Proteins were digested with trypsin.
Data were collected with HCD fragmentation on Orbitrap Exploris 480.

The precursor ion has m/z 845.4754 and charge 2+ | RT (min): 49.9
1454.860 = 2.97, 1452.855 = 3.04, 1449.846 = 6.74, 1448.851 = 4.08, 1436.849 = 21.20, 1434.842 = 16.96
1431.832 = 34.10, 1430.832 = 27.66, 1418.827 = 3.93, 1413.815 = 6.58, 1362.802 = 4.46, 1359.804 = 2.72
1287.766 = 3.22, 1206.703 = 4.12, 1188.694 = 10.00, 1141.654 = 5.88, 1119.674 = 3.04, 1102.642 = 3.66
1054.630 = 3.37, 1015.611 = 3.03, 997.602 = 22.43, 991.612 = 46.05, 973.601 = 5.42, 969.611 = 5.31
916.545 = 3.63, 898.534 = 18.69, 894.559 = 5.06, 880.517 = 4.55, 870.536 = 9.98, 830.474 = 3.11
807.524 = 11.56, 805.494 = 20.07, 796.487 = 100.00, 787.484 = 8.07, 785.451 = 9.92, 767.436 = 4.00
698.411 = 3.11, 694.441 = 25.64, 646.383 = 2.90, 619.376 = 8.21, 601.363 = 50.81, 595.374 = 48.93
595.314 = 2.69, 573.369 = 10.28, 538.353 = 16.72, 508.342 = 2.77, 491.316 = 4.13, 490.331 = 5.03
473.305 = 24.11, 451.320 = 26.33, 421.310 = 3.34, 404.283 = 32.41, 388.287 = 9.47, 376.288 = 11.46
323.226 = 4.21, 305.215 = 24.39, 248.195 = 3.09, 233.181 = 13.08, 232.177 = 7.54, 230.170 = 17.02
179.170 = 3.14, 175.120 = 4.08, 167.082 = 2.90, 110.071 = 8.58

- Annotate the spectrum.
  451.32: y1 +K[TMTpro]
538.35: y2 +S
595.37: y3 +G
694.44: y4 +V
807.52: y5 +L
894.56: y6 +S
991.61: y7 +P
1119.67: y8 +Q
404.28: b1 +[TMTpro]-V
973.60: y7-H2O
1102.64: y8-NH3
1188.69: y9-H3PO4
473.31: b2-H3PO4
601.36: b3-H3PO4
698.41: b4-H3PO4
785.45: b5-H3PO4
898.53: b6-H3PO4
997.60: b7-H3PO4
1054.63: b8-H3PO4
1141.65: b9-H3PO4
376.29: a1
796.49: prec-H3PO4++
305.22: tag ion

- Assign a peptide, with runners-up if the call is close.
  [TMTpro]-VS[Phospho]QPSLVGSK[TMTpro] - 0.99

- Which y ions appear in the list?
  y1, y2, y3, y4, y5, y6, y7 and y8.

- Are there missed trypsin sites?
  Missed cleavages: none.